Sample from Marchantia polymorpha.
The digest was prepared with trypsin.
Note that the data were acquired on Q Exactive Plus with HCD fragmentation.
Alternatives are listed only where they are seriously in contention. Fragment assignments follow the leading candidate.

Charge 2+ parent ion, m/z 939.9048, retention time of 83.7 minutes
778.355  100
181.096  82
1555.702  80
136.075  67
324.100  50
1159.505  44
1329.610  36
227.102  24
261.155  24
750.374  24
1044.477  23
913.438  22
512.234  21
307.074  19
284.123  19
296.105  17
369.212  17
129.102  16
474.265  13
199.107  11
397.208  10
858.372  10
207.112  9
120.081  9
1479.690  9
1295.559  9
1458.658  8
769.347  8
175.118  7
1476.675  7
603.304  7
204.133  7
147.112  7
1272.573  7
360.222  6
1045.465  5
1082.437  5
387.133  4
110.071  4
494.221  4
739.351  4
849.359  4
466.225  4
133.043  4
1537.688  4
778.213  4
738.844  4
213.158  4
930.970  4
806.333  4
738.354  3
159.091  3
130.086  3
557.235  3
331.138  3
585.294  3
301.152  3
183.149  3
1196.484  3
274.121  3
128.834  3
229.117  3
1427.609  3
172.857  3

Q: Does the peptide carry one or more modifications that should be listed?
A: Yes, specifically carbamidomethylation on C2.

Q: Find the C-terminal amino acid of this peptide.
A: Lysine, K.

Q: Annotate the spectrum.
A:
120.081 imm F
129.102 y1-H2O
130.086 y1-NH3
133.043 imm C(cam)
136.075 imm Y
147.112 y1
199.107 PE-CO internal
204.133 y2
227.102 PE internal
229.117 ID internal
261.155 y3
284.123 PEG internal
296.105 a2
324.100 b2
360.222 y4
387.133 C[+57.0215]PE internal
397.208 PEGI internal
474.265 y5
512.234 PEGID internal
585.294 y6-H2O
603.304 y6
750.374 y7
769.347 y14-H2O++
778.355 y14++
849.359 y15-H2O++
858.372 y15++
913.438 y8
1044.477 y9
1159.505 y10
1329.610 y12
1458.658 y13
1537.688 y14-H2O
1555.702 y14

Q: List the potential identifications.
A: YC[+57.0215]PEGIDMYFENVGGK
Posterior probability: 99%
Other contenders: nothing close

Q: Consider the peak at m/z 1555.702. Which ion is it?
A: m/z 1555.702: y14, the last 14 residues (PEGIDMYFENVGGK), charge 1+.

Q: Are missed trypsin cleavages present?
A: Zero.

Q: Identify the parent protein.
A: Enoyl reductase (ER) domain-containing protein (Mp_1g20080, A0AAF6AS50), residues 277 to 292; the same sequence is also encoded elsewhere (other genes: 1).